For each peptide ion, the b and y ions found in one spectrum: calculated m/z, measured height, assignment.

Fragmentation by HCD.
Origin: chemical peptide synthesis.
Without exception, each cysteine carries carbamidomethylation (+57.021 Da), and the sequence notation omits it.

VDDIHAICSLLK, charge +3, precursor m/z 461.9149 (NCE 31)
'147.1128': 47 y1
'187.1441': 1 y3++
'215.1026': 17 b2
'260.1969': 24 y2
'290.6399': 5 b5++
'326.1585': 2 b6++
'330.1296': 6 b3
'373.2809': 3 y3
'382.7005': 1 b7++
'460.3130': 7 y4
'471.2655': 63 y8++
'506.2318': 1 b9++
'527.8075': 26 y9++
'580.2725': 1 b5
'585.3210': 21 y10++
'620.3436': 19 y5
'642.8345': 100 y11++
'651.3097': 4 b6
'733.4277': 31 y6
'764.3937': 3 b7
'804.4648': 55 y7
'924.4244': 1 b8
'941.5237': 22 y8
'1011.4564': 1 b9
'1054.6078': 1 y9
'1124.5405': 1 b10

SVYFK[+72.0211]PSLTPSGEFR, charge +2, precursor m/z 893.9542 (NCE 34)
'175.1190': 10 y1
'187.1077': 6 b2
'322.1874': 6 y2
'350.1711': 18 b3
'451.2299': 1 y3
'497.2395': 3 b4
'508.2514': 1 y4
'545.7800': 1 y10++
'595.2834': 1 y5
'645.8381': 2 y11++
'692.3362': 11 y6
'733.3641': 1 b13++
'793.3839': 8 y7
'906.4680': 3 y8
'993.5000': 6 y9
'1090.5527': 100 y10
'1290.6688': 8 y11
'1437.7373': 4 y12
'1600.8005': 1 y13

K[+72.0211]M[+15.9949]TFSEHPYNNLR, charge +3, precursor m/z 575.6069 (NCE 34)
'175.1190': 41 y1
'288.2030': 9 y2
'348.1588': 11 b2
'388.7061': 18 y6++
'402.2459': 3 y3
'449.2065': 6 b3
'457.2356': 7 y7++
'475.2078': 3 b7++
'516.2889': 12 y4
'565.2729': 8 y9++
'638.8071': 10 y10++
'679.3522': 20 y5
'689.3309': 29 y11++
'776.4050': 100 y6
'812.3495': 3 b6
'913.4639': 10 y7
'1129.5385': 6 y9

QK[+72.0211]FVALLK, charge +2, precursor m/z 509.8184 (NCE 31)
'147.1128': 100 y1
'260.1969': 59 y2
'272.1969': 1 y5++
'288.1630': 1 b4++
'323.6816': 1 b5++
'329.1819': 15 b2
'345.7311': 1 y6++
'373.2809': 27 y3
'444.3181': 58 y4
'445.7891': 4 y7++
'476.2504': 5 b3
'543.3865': 33 y5
'575.3188': 4 b4
'646.3559': 8 b5
'690.4549': 77 y6
'759.4399': 6 b6
'872.5240': 1 b7
'890.5710': 5 y7

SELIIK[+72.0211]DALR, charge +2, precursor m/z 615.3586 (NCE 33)
'175.1190': 100 y1
'217.0819': 8 b2
'288.2030': 17 y2
'330.1660': 8 b3
'443.2500': 6 b4
'556.3341': 5 b5
'756.4502': 8 b6
'871.4771': 6 b7
'1013.6354': 14 y8

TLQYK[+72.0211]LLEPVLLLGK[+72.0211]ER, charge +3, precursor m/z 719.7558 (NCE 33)
'175.1190': 9 y1
'215.1390': 6 b2
'304.1616': 4 y2
'337.6952': 3 y5++
'343.1976': 7 b3
'353.6921': 2 b5++
'394.2372': 1 y6++
'410.2342': 1 b6++
'450.7793': 1 y7++
'466.7762': 2 b7++
'504.2776': 9 y3
'506.2609': 3 b4
'531.2975': 3 b8++
'548.8398': 4 y9++
'561.2991': 100 y4
'579.8239': 3 b9++
'613.3611': 1 y10++
'629.3581': 1 b10++
'674.3832': 67 y5
'685.9001': 1 b11++
'706.3770': 12 b5
'787.4672': 47 y6
'819.4611': 18 b6
'900.5513': 43 y7
'932.5452': 11 b7
'999.6197': 8 y8
'1028.6063': 1 y16++
'1061.5878': 21 b8
'1096.6725': 33 y9
'1158.6405': 1 b9
'1225.7151': 6 y10
'1257.7089': 6 b10
'1338.7991': 2 y11
'1370.7930': 1 b11
'1451.8832': 1 y12